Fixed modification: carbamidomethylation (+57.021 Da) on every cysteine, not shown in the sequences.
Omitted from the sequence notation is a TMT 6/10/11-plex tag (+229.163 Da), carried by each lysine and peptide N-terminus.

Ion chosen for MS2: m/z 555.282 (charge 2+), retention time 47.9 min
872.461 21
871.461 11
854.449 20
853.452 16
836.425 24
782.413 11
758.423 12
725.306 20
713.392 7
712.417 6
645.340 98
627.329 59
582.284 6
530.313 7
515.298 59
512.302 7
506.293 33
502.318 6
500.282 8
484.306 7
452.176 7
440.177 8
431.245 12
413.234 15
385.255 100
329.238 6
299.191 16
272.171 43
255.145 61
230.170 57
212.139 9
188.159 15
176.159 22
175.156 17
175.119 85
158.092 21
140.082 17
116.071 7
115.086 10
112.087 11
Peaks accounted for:
112.087  Imm-R-NH3
158.092  y1-NH3+
175.119  y1+
230.170  intact tag
255.145  y2-NH3+
272.171  y2+
385.255  y3+
413.234  b2-H3PO4+
500.282  y4+
506.293  parent-H3PO4++
512.302  b3-H3PO4+
582.284  a3+
627.329  b4-H3PO4+
713.392  y6+
725.306  b4+
Ranked matches: {"S[+79.9663]NVDIPR": 0.99}
Mods: phosphorylation on S1; Monoisotopic mass: 1108.5481 Da; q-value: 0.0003; Protein match: Membrane-associated phosphatidylinositol transfer protein 2 (PITPNM2, Q9BZ72); Location: 644-650; Taxon: Homo sapiens; Precursor neutral mass: 1108.549 Da

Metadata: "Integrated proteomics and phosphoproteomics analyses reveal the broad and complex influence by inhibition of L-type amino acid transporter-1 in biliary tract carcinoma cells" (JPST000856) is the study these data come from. This sample is of Homo sapiens origin. Sample conditions: strain: KKU-213; material: biliary tract cancer cells; extract: IMAC phosphopeptide enrichment. Cleavage enzyme: trypsin. Mass spectrometer used: Q Exactive.